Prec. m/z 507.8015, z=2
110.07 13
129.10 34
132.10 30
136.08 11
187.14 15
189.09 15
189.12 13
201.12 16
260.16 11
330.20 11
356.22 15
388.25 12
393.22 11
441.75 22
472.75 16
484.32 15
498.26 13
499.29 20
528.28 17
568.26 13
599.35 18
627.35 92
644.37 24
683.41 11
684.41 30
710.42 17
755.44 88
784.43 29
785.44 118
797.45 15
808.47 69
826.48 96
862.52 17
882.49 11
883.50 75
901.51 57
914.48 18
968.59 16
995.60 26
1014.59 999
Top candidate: REEIVKAGL (firm, 99%)
Mods: none
Molecular formula: C44H79N13O14
Calculated monoisotopic mass: 1013.5869 Da
Intensity explained: 72%
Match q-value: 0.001
Protein match: Ankyrin repeat and LEM domain-containing protein 2 (ANKLE2, Q86XL3)
Assigned peaks:
y(1)	132.10
y(2)	189.12
y(3)	260.16
y(4)	388.25
precursor-17^2+	499.29
b(4)	528.28
a(5)	599.35
b(5)	627.35
b(6)	755.44
b(7)-18	808.47
b(7)	826.48
b(8)	883.50
precursor	1014.59

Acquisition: Sample organism: Homo sapiens. The sample: material: primary tumor tissue (colon); clinical group: colorectal adenocarcinoma; extract: HLA class I peptides (W6/32 immunoprecipitation). Take into account that no protease digestion was applied to these peptides. Acquisition was done on Orbitrap Ascend.